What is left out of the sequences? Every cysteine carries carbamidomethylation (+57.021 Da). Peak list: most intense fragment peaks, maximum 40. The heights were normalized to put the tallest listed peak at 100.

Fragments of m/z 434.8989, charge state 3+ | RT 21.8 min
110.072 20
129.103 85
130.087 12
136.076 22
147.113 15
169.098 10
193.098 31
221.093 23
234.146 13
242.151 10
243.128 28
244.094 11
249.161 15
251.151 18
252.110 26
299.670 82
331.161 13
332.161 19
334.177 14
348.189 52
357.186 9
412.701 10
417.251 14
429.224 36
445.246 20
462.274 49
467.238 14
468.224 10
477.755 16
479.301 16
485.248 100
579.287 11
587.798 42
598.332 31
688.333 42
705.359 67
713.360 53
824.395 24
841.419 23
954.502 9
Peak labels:
147.113  y1
234.146  y2
348.189  y3
485.248  y4
243.128  y4^2
598.332  y5
299.670  y5^2
713.360  y6
357.186  y6^2
841.419  y7
954.502  y8
477.755  y8^2
587.798  y10^2
462.274  b4
705.359  b6
129.103  y1-H2O
130.087  y1-NH3
331.161  y3-NH3
467.238  y4-H2O
468.224  y4-NH3
824.395  y7-NH3
412.701  y7-NH3^2
579.287  y10-NH3^2
169.098  b2-NH3
332.161  b3-NH3
445.246  b4-NH3
688.333  b6-NH3
429.224  p-NH3^3
193.098  int. GY-CO
221.093  int. GY
242.151  int. IQ
244.094  int. QD
251.151  int. LH
252.110  int. HN
334.177  int. GYI
110.072  H immonium
136.076  Y immonium
Possible identities:
* KGYIQDLHNSK [near certain]
Modifications: none | Calculated monoisotopic mass: 1301.6728 Da | Mass error: +1.6 ppm | Intensity explained: 96% | Backbone bonds with an ion: 9 of 10 | Protein: Chondroitin sulfate synthase 3 (CHSY3, Q70JA7) | Position in protein: 376-386 | Taxon: Homo sapiens | Order not shown by the fragments: G2-Y3

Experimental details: The biological material was derived from Homo sapiens. Protein digestion was performed with trypsin. Peptide fragmentation: HCD.